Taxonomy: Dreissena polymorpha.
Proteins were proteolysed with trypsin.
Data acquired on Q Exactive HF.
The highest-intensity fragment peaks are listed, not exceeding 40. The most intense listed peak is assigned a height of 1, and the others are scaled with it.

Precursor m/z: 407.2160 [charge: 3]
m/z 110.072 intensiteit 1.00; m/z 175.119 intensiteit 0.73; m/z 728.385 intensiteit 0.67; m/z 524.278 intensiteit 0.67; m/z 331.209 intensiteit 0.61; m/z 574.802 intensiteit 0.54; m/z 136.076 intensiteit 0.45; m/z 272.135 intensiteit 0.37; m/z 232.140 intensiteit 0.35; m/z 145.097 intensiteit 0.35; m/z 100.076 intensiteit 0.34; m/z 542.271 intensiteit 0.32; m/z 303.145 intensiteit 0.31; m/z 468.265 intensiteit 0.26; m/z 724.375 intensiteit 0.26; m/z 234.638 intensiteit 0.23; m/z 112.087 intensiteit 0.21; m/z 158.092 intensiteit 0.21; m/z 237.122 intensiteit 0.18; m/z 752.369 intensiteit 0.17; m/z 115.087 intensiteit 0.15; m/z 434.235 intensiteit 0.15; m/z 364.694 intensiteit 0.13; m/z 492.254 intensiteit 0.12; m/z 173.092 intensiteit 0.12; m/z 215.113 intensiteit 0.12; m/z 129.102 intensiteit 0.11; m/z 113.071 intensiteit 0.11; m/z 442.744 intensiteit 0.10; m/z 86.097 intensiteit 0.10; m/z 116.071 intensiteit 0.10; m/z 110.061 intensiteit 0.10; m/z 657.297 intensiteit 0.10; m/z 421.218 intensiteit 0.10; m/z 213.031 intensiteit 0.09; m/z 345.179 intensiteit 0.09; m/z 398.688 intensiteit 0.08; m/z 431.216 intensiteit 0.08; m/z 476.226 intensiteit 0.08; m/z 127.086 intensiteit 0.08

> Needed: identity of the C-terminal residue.
That is arginine (R).

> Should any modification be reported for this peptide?
No, there is none to report.

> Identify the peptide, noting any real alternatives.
{"ATYRPYHVGR": "secure"}

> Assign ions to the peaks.
y1	175.119
y2	232.140
y3	331.209
y4	468.265
y4++	234.638
y6	728.385
y6++	364.694
y7++	442.744
y8++	524.278
y9++	574.802
b2	173.092
b4	492.254
b6	752.369
y1-NH3	158.092
y2-NH3	215.113
y7-NH3++	434.235
a2	145.097
a6	724.375
int(TYR)	421.218
immonium H	110.072
immonium R-NH3	112.087
immonium Y	136.076

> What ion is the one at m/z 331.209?
The peak at m/z 331.209 is the ion y3, which here means the last 3 residues (VGR), charge 1+.

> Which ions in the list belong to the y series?
y1, y2, y3, y4, y6, y7, y8 and y9.

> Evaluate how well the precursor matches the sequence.
Referenced to the computed m/z of 407.2159, the error is +0.3 ppm.